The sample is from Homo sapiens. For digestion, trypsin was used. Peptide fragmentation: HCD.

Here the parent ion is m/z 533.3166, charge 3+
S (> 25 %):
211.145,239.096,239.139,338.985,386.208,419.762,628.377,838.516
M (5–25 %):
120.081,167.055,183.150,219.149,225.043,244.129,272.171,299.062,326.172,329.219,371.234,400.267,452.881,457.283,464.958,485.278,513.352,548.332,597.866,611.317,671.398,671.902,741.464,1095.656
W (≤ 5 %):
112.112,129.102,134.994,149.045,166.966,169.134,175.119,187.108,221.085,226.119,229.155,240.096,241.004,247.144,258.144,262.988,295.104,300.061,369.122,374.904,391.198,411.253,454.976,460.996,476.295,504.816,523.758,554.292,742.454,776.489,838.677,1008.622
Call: (ac)-TLFVSGLPLDIKPR
Certainty: 99%
Other possibilities: nothing close
Modified residues: acetylation on the N-terminus | Formula: C75H124N18O20 | Intensity explained: 75% | Cleavages seen: 11 of 13 | Protein match: RNA-binding protein with multiple splicing (RBPMS, Q93062) | Protein positions: 25-38 | Neutral mass: 1596.928 Da | Stretches of unproven order: T1-L2, G6-L7
Matched peaks: 120.081 [immonium F], 175.119 [y1], 183.150 [internal LP-CO], 187.108 [internal VS], 211.145 [internal LP], 219.149 [internal FV-CO], 226.119 [internal VSG-H2O], 229.155 [a2], 239.139 [b2-H2O], 244.129 [internal VSG], 247.144 [internal FV], 258.144 [internal SGL], 272.171 [y2], 326.172 [internal PLD], 371.234 [y6 2+], 386.208 [b3-H2O], 391.198 [internal FVSG], 400.267 [y3], 411.253 [y7-NH3 2+], 419.762 [y7 2+], 485.278 [b4-H2O], 504.816 [y9 2+], 513.352 [y4], 548.332 [y10 2+], 597.866 [y11 2+], 628.377 [y5], 671.398 [y12 2+], 671.902 [y12 2+ 13C], 741.464 [y6], 838.516 [y7], 1008.622 [y9], 1095.656 [y10]